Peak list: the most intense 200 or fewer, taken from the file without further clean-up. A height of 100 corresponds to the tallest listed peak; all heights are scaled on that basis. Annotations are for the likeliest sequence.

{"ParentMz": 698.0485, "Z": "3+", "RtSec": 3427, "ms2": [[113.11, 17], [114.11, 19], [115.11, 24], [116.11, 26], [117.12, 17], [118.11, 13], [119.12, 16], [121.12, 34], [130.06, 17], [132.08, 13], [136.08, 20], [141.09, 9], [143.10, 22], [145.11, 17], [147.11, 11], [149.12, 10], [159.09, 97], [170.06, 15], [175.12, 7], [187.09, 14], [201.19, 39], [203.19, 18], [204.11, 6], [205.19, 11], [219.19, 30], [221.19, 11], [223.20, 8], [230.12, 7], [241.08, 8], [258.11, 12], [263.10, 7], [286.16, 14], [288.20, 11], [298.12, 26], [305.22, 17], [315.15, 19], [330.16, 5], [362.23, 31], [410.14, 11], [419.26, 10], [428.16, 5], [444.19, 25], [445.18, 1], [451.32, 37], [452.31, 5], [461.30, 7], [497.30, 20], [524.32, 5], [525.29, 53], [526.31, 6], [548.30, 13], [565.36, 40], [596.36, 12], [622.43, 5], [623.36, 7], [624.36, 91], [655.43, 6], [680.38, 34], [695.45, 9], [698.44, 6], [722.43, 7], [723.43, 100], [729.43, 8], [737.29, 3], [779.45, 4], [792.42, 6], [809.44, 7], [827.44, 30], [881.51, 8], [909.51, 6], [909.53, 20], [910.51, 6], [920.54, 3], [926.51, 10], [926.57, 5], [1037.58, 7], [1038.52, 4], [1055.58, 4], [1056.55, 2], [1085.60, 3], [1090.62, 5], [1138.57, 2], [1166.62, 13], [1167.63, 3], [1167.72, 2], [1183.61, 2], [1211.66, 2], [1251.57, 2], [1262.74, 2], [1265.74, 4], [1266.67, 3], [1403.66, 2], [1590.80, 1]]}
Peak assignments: y1 +K(itraq8) at 451.32; y2 +N at 565.36; y3 +D at 680.38; y4 +F at 827.44; y5 +V at 926.51; y6 +E at 1055.58; y7 +Q at 1183.61; b1 +(itraq8)-G at 362.23; b2 +Y at 525.29; b3 +V at 624.36; b4 +V at 723.43; b5 +W at 909.51; b6 +Q at 1037.58; b7 +E at 1166.62; y4-H2O at 809.44; y6-NH3 at 1038.52; a2 at 497.30; a3 at 596.36; a5 at 881.51; int. FD at 263.10; int. VW at 286.16; int. WQE at 444.19; immonium Y at 136.08; immonium W at 159.09; reporter ion at 113.11; reporter ion at 114.11; reporter ion at 115.11; reporter ion at 116.11; reporter ion at 117.12; reporter ion at 118.11; reporter ion at 119.12; reporter ion at 121.12; b5+i at 910.51; b7+i at 1167.63
Putative peptide: (itraq8)-GYVVWQEVFDNK(itraq8)
How sure: 0.99
Mods: an iTRAQ 8-plex tag on the N-terminus and an iTRAQ 8-plex tag on K12
Chemical formula: C84[13C]14H146N22[15N]2O26
Precursor error: -0.7 ppm
Protein: Beta-hexosaminidase subunit alpha (HEXA, P06865)
Location: 369-380
Taxon: Homo sapiens

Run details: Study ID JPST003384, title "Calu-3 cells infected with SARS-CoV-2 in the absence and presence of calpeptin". The sample was prepared from Homo sapiens. The study examines how the proteome of the human lung adenocarcinoma cell line Calu-3 changes on SARS-CoV-2 infection. Infection was done with and without calpeptin, a cysteine protease inhibitor that acts on the viral protease Mpro and on host cathepsin L and calpain. Each sample was fractionated, apparently by cation exchange, and the fractions were analysed by LC-MS/MS. Sample conditions: strain: Calu-3; material: cells. The proteins underwent trypsin digestion. The mass spectrometer was TripleTOF 5600.